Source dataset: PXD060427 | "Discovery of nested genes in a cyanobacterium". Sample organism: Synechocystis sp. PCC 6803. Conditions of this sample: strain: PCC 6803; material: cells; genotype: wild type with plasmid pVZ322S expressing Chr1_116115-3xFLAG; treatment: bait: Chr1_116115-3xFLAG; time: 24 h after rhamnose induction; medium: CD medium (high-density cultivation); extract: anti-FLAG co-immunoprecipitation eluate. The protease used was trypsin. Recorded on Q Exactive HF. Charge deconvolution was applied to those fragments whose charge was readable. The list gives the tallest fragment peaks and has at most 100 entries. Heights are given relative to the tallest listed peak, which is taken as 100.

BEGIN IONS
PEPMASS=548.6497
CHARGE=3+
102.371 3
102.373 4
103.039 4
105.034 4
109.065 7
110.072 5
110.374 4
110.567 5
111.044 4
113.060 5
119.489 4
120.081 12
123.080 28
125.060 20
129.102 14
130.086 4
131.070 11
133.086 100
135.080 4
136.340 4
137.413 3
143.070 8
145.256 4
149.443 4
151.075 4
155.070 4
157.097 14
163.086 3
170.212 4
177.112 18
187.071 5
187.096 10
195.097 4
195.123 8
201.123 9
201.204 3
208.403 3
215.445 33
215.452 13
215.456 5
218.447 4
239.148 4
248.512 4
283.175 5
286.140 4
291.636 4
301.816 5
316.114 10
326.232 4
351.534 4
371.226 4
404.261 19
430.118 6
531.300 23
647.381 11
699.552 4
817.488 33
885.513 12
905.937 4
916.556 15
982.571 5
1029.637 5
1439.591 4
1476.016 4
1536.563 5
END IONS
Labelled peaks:
* 404.261 = y_3 +TRK
* 647.381 = y_5 +KD
* 817.488 = y_7 +GI
* 916.556 = y_8 +V
* 1029.637 = y_9 +I
* 157.097 = b_2 +VG
* 286.140 = b_3 +E
* 130.086 = y_1-NH3
* 129.102 = a_2
Call: VGEEISIVGIKDTRK, very strong
Elemental formula: C71H126N20O24 | Precursor error: +1.1 ppm | Intensity explained: 20% | Backbone bonds with an ion: 7 of 14 | Source protein: Elongation factor Tu (tuf, P74227) | Organism: Synechocystis sp. | Measured neutral mass: 1642.927 Da | Order taken from the database: V1-G2, E4-S6, G9-I10, K11-D12, T13-K15